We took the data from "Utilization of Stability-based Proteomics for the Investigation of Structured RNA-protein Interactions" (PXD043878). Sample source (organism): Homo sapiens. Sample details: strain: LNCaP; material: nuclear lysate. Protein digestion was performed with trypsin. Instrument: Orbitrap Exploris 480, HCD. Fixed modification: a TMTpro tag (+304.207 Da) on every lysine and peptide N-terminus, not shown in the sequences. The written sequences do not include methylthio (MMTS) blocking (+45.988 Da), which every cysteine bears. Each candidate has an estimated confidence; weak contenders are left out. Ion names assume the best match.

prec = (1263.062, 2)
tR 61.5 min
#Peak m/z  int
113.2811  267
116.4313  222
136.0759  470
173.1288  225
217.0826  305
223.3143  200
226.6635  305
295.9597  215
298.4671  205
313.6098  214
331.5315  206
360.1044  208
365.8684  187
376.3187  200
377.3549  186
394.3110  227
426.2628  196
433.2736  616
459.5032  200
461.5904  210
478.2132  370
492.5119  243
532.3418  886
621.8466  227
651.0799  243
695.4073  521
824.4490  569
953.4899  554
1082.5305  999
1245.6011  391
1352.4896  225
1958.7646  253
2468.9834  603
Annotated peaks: y5 (478.2132), b1 (433.2736), b2 (532.3418), b3 (695.4073), b4 (824.4490), b5 (953.4899), b6 (1082.5305), b7 (1245.6011), int DT (217.0826), int EDD (360.1044), immonium Y (136.0759)
Hits:
#1 QVYEEEYGSSLEDDVVGDTS | probable
Formula: C101[13C]7H162N22[15N]2O45
Calculated monoisotopic mass: 2524.1301 Da
Matched intensity: 53%
Cleavages seen: 8 of 19
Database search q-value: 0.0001
Protein: Annexin A5 (ANXA5, P08758)
Location: 127-146
Precursor neutral mass: 2524.109 Da
Specificity: one end was not made by the enzyme